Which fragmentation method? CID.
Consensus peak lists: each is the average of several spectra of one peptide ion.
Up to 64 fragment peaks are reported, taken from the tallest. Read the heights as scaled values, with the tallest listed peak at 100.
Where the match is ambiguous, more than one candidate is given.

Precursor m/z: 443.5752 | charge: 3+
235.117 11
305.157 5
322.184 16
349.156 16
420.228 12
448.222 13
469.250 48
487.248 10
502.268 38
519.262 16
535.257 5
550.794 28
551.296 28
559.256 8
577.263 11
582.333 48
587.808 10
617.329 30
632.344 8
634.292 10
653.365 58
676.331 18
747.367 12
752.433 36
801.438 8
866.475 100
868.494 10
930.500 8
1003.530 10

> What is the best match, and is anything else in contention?
LDPHNVALFFR
Conf.: 0.99

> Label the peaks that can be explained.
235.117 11 internal PH
305.157 5 y2-NH3
322.184 16 y2
349.156 16 internal PHN
420.228 12 none
448.222 13 internal PHNV
469.250 48 y3
487.248 10 none
502.268 38 y8(2+)
519.262 16 internal PHNVA
535.257 5 none
550.794 28 y9(2+)
551.296 28 y9(2+) M+1
559.256 8 b5-H2O
577.263 11 b5
582.333 48 y4
587.808 10 none
617.329 30 none
632.344 8 internal PHNVAL
634.292 10 none
653.365 58 y5
676.331 18 b6
747.367 12 b7
752.433 36 y6
801.438 8 none
866.475 100 y7
868.494 10 none
930.500 8 none
1003.530 10 y8

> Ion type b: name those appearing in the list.
b5, b6 and b7.

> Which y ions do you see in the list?
y2, y3, y4, y5, y6, y7, y8 and y9.